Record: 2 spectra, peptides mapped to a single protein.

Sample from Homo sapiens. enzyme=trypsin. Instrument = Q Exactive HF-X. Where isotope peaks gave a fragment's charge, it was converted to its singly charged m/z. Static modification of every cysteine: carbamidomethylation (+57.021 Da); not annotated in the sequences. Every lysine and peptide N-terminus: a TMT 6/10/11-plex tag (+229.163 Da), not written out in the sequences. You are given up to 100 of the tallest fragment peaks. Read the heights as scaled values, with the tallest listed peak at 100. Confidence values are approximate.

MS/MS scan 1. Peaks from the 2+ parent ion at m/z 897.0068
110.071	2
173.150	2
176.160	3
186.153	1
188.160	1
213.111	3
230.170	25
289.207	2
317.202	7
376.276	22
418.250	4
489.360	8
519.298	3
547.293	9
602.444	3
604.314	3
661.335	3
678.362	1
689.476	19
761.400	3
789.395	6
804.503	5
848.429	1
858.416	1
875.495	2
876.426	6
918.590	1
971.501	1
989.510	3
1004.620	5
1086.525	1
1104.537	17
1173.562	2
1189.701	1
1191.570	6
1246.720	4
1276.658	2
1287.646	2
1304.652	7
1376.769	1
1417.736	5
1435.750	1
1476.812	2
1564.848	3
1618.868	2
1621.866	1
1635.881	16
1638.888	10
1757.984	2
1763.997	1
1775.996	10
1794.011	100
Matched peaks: 376.276 = y1, 489.360 = y2, 602.444 = y3, 689.476 = y4, 804.503 = y5, 1004.620 = y7, 1189.701 = y9, 1246.720 = y10, 1476.812 = y12, 317.202 = b1, 418.250 = b2, 547.293 = b3, 604.314 = b4, 661.335 = b5, 789.395 = b6, 876.426 = b7, 989.510 = b8, 1104.537 = b9, 1191.570 = b10, 1304.652 = b11, 1417.736 = b12, 858.416 = b7-H2O, 971.501 = b8-H2O, 1086.525 = b9-H2O, 1173.562 = b10-H2O, 289.207 = a1, 519.298 = a3, 761.400 = a6, 848.429 = a7, 1276.658 = a11, 230.170 = tag ion
Top hit: STEGGQSLDSLIK
Estimated probability: 99%

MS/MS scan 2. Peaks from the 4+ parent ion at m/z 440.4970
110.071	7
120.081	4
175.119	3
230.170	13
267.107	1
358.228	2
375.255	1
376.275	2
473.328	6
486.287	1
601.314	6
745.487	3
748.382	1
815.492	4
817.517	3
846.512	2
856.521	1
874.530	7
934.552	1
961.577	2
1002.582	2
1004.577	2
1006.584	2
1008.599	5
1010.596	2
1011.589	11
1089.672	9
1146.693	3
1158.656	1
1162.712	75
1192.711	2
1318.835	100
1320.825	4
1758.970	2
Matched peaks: 175.119 = y1, 745.487 = y4, 874.530 = y5, 1011.589 = y6, 1158.656 = y7, 358.228 = b1, 486.287 = b2, 601.314 = b3, 748.382 = b4, 856.521 = y5-H2O, 1758.970 = prec, 110.071 = Imm-H, 120.081 = Imm-F, 230.170 = tag ion
Top hit: QQDFHEVNKR
Estimated probability: 99%

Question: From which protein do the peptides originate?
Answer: Sciellin (SCEL, O95171).

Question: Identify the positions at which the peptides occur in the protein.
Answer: QQDFHEVNKR (27-36), STEGGQSLDSLIK (423-435).

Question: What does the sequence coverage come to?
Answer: That is 23 of 688 residues, so 3%.